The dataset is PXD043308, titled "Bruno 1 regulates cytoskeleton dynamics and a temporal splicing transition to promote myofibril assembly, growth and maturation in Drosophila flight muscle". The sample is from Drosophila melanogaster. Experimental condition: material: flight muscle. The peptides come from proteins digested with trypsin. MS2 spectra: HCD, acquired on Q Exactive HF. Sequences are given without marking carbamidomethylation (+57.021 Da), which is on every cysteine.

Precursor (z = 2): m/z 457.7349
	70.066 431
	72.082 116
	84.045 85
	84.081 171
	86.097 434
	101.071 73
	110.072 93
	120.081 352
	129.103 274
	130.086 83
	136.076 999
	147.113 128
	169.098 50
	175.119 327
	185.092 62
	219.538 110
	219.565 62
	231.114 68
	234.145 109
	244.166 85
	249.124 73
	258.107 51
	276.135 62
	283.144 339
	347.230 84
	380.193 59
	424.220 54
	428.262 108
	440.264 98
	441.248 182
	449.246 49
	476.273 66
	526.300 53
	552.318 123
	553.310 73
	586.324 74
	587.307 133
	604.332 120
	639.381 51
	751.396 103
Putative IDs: {"YFQELSK": 0.99}
Mods: none
Elemental formula: C43H63N9O13
Calculated mass: 913.4545 Da
Backbone bonds with an ion: 6 of 6
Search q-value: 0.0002
From protein: Protein Obscurin (Obsc, A8DYP0)
Organism: Drosophila melanogaster
Measured neutral mass: 913.455 Da
Residues whose order the peaks leave open: none
Annotated peaks: 136.076 [Y immonium], 86.097 [L/I immonium], 120.081 [F immonium], 283.144 [a2], 129.103 [y1-H2O], 84.081 [K-NH3 immonium], 587.307 [y5-NH3], 147.113 [y1], 604.332 [y5], 234.145 [y2], 751.396 [y6], 84.045 [E-H2O immonium], 347.230 [y3], 130.086 [y1-NH3], 586.324 [y5-H2O], 101.071 [Q immonium], 476.273 [y4], 276.135 [FQ internal], 258.107 [QE internal]